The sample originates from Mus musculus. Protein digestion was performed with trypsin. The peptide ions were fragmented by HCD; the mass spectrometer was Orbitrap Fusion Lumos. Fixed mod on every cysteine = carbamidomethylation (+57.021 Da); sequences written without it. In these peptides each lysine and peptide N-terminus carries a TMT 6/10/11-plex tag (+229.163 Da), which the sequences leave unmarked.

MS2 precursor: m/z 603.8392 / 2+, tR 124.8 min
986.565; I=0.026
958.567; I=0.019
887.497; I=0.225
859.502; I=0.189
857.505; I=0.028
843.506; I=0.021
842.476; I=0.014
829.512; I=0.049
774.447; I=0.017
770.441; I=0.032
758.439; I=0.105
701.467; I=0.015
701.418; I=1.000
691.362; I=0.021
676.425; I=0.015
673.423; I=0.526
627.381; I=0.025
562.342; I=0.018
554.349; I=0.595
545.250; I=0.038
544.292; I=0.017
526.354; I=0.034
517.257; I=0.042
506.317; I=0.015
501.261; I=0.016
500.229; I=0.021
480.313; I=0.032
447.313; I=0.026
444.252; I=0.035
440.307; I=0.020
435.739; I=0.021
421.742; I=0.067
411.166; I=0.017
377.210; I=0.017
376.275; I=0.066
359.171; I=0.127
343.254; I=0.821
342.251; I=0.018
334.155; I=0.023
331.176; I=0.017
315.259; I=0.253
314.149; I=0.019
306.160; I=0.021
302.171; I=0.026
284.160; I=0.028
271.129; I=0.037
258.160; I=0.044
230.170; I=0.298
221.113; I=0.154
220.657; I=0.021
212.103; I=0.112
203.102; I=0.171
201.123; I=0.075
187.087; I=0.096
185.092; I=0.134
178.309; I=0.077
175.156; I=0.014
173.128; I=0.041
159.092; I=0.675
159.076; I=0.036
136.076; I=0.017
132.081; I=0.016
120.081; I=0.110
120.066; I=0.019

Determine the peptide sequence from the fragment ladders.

The precursor ion at m/z 603.8392 carries charge 2+, so its neutral mass is 1205.664 Da.

Stepping through the b ions from the N-terminus, beginning from a proton (1.007):
b1 343.254: +342.247 = L/I with the terminal +229.16
b2 440.307: +97.053 = P
b3 554.349: +114.042 = N
b4 701.418: +147.069 = F
b5 887.497: +186.079 = W
b6 986.565: +99.068 = V
Last b ion to whole peptide (MH+, less water): 202.10 = a gap consistent with A + M, or T + T

From these steps alone: LPNFWV[202.10]. Read L as L or I.

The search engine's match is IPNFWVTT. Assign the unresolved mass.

TT weighs 202.095, for the gap of 202.10.
The peptide's calculated mass is 1205.665 Da.

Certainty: secure, 99%
Explained peaks: 120.066 -> y1 | 120.081 -> immonium F | 159.092 -> immonium W | 173.128 -> internal VT-CO | 201.123 -> internal VT | 203.102 -> y2-H2O | 212.103 -> internal PN | 221.113 -> y2 | 230.170 -> cleaved tag | 302.171 -> y3-H2O | 306.160 -> internal FW-CO | 315.259 -> a1 | 334.155 -> internal FW | 343.254 -> b1 | 359.171 -> internal PNF | 440.307 -> b2 | 526.354 -> a3 | 545.250 -> internal PNFW | 554.349 -> b3 | 673.423 -> a4 | 701.418 -> b4 | 859.502 -> a5 | 887.497 -> b5 | 958.567 -> a6 | 986.565 -> b6